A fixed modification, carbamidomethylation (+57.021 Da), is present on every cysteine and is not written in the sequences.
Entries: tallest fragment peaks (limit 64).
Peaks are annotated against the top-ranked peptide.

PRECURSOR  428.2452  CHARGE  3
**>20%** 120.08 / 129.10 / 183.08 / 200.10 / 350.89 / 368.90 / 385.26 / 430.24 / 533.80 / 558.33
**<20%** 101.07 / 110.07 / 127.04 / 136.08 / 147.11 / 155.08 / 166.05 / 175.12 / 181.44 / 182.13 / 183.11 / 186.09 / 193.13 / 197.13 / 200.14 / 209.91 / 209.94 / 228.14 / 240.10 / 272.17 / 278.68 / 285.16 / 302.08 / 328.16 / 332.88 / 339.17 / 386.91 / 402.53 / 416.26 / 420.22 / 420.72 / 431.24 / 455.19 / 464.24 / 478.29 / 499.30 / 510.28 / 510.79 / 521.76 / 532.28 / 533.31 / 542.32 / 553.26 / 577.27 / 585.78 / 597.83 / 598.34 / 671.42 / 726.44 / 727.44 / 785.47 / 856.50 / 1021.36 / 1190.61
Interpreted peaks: y1+ +R (175.12), y4+ +PTG (430.24), y5+ +K (558.33), y6+ +I (671.42), y7+ +N (785.47), y8+ +A (856.50), y9++ +V (478.29), y10++ +Q (542.32), b2+ +AQ (200.10), b3+ +Q (328.16), y10-H2O++ (533.31), y10-NH3++ (533.80), y11-NH3++ (597.83), b2-NH3+ (183.08), int. VAN (285.16), Q immonium (101.07)
Sequence: AQQVANIKPTGR (very strong)
Molecular formula: C54H95N19O17
Precursor mass error: -1.2 ppm
Share of listed intensity explained: 36%

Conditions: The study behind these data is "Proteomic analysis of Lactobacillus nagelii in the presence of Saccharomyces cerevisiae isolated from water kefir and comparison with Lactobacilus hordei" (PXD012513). Sample conditions: organism: Liquorilactobacillus hordei; strain: TMW 1.1822; material: whole culture cells; treatment: none (single culture); time: 10 hour; medium: water kefir medium. The proteins were cleaved with trypsin. Fragment spectra were generated by HCD and measured on Q Exactive HF.